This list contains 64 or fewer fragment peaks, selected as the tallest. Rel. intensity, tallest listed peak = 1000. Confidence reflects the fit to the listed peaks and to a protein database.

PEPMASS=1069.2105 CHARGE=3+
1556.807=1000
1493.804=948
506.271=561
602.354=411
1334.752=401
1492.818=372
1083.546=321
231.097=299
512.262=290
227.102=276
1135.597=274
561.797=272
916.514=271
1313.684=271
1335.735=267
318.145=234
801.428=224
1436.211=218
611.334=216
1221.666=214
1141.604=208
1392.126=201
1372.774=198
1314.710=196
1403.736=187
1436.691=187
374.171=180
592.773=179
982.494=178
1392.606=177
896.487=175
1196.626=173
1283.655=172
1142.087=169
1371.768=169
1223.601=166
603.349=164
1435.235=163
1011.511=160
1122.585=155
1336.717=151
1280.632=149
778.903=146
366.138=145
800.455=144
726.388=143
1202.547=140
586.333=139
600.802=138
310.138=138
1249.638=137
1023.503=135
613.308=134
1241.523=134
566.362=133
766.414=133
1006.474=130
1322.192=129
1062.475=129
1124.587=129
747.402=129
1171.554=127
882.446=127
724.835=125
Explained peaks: 896.487 is y7; 1011.511 is y8 +D; 506.271 is y8 2+; 1124.587 is y9 +I; 1556.807 is y13; 778.903 is y13 2+; 1141.604 is y19 2+; 1322.192 is y22 2+ +FTI; 1435.235 is y24 2+ +PE; 1313.684 is y22-NH3 2+; 318.145 is b3-H2O; 374.171 is int PEF
Leading candidate: FSTPEFTILNTFHIPSFTIDFVEM[+15.9949]KVK via the M+1 peak (medium, 65%); alternatively FSTPEFTILN[+0.9840]TFHIPSFTIDFVEM[+15.9949]KVK (very low, 15%)

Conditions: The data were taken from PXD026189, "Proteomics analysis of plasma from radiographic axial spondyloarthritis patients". Sample from Homo sapiens. Proteins were digested with trypsin. The instrument in this experiment was Q Exactive HF.